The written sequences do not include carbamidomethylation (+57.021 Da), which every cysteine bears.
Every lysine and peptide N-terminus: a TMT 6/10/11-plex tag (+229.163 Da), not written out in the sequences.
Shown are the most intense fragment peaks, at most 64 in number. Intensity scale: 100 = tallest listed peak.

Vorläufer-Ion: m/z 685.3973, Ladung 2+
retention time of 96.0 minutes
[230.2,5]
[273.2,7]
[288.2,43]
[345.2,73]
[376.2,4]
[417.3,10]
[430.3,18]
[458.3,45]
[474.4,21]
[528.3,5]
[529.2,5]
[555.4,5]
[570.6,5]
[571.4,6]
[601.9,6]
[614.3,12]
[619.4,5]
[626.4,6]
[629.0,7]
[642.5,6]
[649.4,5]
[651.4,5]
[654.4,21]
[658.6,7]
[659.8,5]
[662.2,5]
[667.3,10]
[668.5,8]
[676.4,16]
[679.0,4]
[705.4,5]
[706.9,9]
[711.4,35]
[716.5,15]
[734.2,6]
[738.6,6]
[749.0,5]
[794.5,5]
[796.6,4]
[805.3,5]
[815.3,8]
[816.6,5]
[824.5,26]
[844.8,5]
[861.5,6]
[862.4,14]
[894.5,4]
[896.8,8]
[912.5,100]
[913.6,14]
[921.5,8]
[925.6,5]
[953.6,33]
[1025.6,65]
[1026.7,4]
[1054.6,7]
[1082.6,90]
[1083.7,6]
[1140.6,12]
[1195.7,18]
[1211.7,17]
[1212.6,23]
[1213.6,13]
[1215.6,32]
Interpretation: DLPVGLEELR (0.99)
Mods: only the fixed ones
Calculated monoisotopic mass: 1368.7816 Da
Error: -1.1 ppm
Matched intensity: 67%
Cleavages seen: 9 of 9
Residues whose order the peaks leave open: none
Identified fragments:
[230.2,5] none
[273.2,7] none
[288.2,43] y2+
[345.2,73] b1+
[376.2,4] none
[417.3,10] y3+
[430.3,18] a2+
[458.3,45] b2+
[474.4,21] none
[528.3,5] y4-H2O+
[529.2,5] none
[555.4,5] b3+
[570.6,5] none
[571.4,6] none
[601.9,6] none
[614.3,12] none
[619.4,5] none
[626.4,6] a4+
[629.0,7] none
[642.5,6] none
[649.4,5] none
[651.4,5] none
[654.4,21] b4+
[658.6,7] none
[659.8,5] none
[662.2,5] none
[667.3,10] none
[668.5,8] none
[676.4,16] prec-H2O++
[679.0,4] none
[705.4,5] none
[706.9,9] none
[711.4,35] b5+
[716.5,15] y6+
[734.2,6] none
[738.6,6] none
[749.0,5] none
[794.5,5] none
[796.6,4] a6+
[805.3,5] none
[815.3,8] none
[816.6,5] none
[824.5,26] b6+
[844.8,5] none
[861.5,6] none
[862.4,14] none
[894.5,4] y8-H2O+
[896.8,8] none
[912.5,100] y8+
[913.6,14] y8+ 13C
[921.5,8] none
[925.6,5] a7+
[953.6,33] b7+
[1025.6,65] y9+
[1026.7,4] y9+ 13C
[1054.6,7] a8+
[1082.6,90] b8+
[1083.7,6] b8+ 13C
[1140.6,12] none
[1195.7,18] b9+
[1211.7,17] none
[1212.6,23] none
[1213.6,13] none
[1215.6,32] none

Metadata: The sample comes from Homo sapiens. Sample conditions: fraction: 17. Digestion of the proteins employed trypsin. For these measurements the instrument was Orbitrap Fusion Lumos and fragmentation was done by CID. Low-resolution MS/MS; allow 0.5 m/z on fragment masses.